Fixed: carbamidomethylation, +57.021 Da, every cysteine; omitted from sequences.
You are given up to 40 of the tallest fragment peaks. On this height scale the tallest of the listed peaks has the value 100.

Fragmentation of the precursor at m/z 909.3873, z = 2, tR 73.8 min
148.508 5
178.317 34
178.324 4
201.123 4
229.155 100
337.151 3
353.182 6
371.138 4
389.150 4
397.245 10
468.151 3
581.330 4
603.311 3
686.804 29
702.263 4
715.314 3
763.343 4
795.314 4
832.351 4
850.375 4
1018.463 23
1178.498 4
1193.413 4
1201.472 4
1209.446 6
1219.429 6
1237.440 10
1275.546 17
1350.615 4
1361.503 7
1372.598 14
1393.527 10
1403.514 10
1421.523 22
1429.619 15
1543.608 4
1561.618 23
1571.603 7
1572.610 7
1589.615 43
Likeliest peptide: no reliable match

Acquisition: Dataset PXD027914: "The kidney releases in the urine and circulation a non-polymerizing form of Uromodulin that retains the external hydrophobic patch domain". Source species: Homo sapiens. Recorded for this sample: method: Orbitrap Fusion Lumos, chymotrypsin digest, EThcD. The proteins were cleaved with chymotrypsin. Fragmentation technique: HCD.